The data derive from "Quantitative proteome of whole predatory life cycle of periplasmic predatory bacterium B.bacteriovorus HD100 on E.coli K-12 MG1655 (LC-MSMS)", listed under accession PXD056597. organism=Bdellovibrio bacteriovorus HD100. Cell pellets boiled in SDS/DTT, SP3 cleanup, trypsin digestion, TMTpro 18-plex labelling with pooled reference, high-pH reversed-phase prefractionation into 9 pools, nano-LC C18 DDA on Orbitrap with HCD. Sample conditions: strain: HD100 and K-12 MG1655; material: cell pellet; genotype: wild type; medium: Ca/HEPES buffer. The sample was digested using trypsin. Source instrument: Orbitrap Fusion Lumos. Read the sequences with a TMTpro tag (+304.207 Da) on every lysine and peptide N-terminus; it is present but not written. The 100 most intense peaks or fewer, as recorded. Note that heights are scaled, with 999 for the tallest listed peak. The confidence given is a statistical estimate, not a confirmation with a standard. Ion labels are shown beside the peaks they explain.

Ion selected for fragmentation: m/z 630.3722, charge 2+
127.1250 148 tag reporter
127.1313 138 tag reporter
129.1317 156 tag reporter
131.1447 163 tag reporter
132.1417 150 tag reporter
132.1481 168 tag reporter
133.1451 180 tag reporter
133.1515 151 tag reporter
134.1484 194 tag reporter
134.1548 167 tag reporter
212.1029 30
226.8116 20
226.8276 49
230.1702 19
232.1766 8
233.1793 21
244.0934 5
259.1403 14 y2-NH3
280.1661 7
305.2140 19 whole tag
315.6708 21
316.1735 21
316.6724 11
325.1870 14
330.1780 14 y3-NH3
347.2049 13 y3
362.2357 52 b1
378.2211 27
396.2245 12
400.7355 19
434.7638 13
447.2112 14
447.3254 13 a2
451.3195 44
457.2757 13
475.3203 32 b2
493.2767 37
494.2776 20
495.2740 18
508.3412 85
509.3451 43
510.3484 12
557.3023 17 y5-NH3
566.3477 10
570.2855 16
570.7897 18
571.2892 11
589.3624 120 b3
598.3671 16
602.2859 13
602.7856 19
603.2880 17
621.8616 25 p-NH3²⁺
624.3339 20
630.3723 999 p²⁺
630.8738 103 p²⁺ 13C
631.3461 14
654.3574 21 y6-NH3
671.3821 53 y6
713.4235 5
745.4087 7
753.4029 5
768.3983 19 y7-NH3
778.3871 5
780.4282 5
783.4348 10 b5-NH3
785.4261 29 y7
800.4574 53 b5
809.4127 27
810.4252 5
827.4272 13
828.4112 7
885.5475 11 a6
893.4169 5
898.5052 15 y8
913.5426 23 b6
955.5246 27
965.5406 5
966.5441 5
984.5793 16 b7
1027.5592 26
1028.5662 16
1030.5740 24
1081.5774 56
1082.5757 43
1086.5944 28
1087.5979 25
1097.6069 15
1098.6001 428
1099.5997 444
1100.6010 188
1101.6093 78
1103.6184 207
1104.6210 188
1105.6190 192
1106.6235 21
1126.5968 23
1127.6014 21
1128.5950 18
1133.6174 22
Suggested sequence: GINPNIATR [high]
Formula: C48[13C]7H95N15[15N]2O16; Monoisotopic mass: 1258.7318 Da; Bond coverage: 6 of 8; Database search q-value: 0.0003; Protein: General secretory pathway protein K (Bd1587, Q6MMN9); Location: 241-249; Observed mass: 1258.730 Da